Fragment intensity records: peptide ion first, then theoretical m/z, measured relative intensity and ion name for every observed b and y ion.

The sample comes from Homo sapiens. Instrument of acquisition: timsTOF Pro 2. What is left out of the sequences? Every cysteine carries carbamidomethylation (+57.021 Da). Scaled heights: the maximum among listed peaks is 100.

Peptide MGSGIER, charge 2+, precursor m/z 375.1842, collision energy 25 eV
618.321  100 (y6); 561.299  28 (y5); 417.246  14 (y3); 474.267  13 (y4); 175.119  11 (y1)
304.162  9 (y2)

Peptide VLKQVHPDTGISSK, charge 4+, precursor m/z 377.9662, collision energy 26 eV
321.177  100 (y3); 434.261  73 (y4); 459.264  56 (b8++); 705.441  44 (b6); 469.313  40 (b4)
402.709  37 (y8++); 568.382  32 (b5); 491.282  18 (y5)

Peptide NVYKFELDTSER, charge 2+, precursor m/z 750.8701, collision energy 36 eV
996.463  100 (y8); 849.395  93 (y7); 492.241  85 (y4); 1287.622  69 (y10); 1124.558  50 (y9)
652.345  47 (b5); 720.352  40 (y6); 214.119  39 (b2); 377.182  36 (b3); 607.268  23 (y5)
781.388  22 (b6); 1110.547  12 (b9); 1009.499  11 (b8); 505.277  10 (b4)

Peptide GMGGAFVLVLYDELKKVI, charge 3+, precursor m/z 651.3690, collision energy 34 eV
1007.577  100 (y8); 521.218  92 (b6); 716.445  81 (y12++); 487.360  69 (y4); 666.911  68 (y11++)
504.292  65 (y8++); 359.265  58 (y3); 1219.730  52 (y10); 600.444  45 (y5); 789.979  35 (y13++)
1120.661  18 (y9); 844.514  16 (y7); 1332.814  16 (y11)